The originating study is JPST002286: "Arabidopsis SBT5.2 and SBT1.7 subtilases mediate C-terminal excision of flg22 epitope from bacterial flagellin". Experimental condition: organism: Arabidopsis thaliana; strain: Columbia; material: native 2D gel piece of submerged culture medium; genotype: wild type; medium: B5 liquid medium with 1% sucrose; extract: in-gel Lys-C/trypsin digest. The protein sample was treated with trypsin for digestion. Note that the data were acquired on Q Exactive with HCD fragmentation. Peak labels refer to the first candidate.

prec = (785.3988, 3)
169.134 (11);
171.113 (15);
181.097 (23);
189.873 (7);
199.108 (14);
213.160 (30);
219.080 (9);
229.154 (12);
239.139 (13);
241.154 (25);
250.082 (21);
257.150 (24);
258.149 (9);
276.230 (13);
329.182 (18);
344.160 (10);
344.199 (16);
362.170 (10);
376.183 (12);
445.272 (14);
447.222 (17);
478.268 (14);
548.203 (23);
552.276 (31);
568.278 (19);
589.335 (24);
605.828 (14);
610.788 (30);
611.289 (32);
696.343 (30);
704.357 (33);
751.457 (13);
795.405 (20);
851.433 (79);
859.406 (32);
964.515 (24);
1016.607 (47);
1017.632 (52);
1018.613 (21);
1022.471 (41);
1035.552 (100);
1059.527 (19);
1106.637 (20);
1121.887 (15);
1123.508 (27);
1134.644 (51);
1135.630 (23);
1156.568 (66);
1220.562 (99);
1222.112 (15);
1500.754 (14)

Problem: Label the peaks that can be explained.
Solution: 171.113 [internal-AV]; 181.097 [internal-PT-H2O]; 199.108 [internal-PT]; 219.080 [internal-SM]; 329.182 [b3]; 344.160 [internal-PTY-H2O]; 362.170 [internal-PTY]; 447.222 [internal-AFLD]; 478.268 [y4]; 589.335 [b5]; 610.788 [y10²⁺]; 611.289 [y10²⁺ isotope]; 696.343 [y6]; 704.357 [b6]; 795.405 [y7-CH4SO]; 851.433 [b7]; 859.406 [y7]; 964.515 [b8]; 1022.471 [y8]; 1035.552 [b9]; 1123.508 [y9]; 1156.568 [y10-CH4SO]; 1220.562 [y10]

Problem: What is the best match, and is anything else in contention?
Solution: KEAFLDFLAVPTYYSMAM[Oxidation]LK - 0.95

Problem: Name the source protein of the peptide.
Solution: Fasciclin-like arabinogalactan protein 1 (FLA1, Q9FM65, Arabidopsis thaliana), residues 246 to 265 (not unique: other genes encoding it, 4).

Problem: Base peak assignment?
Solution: m/z 1035.552 is b9: the first 9 residues (KEAFLDFLA), charge 1+.

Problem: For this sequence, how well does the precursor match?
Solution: Theoretical m/z = 785.3985, thus error = +0.3 ppm.